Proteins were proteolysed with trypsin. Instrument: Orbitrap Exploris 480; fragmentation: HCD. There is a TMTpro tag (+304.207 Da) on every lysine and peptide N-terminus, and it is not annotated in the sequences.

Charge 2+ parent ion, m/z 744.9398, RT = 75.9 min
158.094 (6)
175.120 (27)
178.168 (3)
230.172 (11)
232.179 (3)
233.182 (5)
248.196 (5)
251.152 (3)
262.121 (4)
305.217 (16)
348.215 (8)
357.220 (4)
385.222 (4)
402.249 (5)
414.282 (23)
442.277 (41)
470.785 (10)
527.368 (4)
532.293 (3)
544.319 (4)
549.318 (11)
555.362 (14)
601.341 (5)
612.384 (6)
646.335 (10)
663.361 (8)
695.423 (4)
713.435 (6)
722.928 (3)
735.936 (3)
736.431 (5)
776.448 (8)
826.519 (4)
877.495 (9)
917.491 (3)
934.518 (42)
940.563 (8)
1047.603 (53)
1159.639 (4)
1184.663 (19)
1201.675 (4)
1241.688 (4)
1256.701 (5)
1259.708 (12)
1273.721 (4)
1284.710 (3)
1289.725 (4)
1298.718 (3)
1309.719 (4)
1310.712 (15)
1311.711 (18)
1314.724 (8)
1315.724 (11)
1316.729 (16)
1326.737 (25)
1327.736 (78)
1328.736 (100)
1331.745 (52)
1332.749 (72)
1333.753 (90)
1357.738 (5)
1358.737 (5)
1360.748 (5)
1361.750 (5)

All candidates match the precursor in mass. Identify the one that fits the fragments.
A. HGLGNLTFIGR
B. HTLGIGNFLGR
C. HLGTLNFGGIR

The answer is C. Per candidate, the matched b and y ions number 6 for A, 8 for B and 18 for C.

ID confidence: very strong
Peak assignments:
  158.094 y1-17
  175.120 y1
  262.121 internal FGG
  305.217 intact tag
  385.222 y4-17
  402.249 y4
  414.282 a1
  442.277 b1
  470.785 b6^2+
  527.368 a2
  532.293 y5-17
  544.319 b7^2+
  549.318 y5
  555.362 b2
  601.341 b9^2+
  612.384 b3
  646.335 y6-17
  663.361 y6
  695.423 b4-18
  713.435 b4
  735.936 parent-18^2+
  736.431 parent-17^2+
  776.448 y7
  826.519 b5
  877.495 y8
  917.491 y9-17
  934.518 y9
  940.563 b6
  1047.603 y10
  1201.675 b9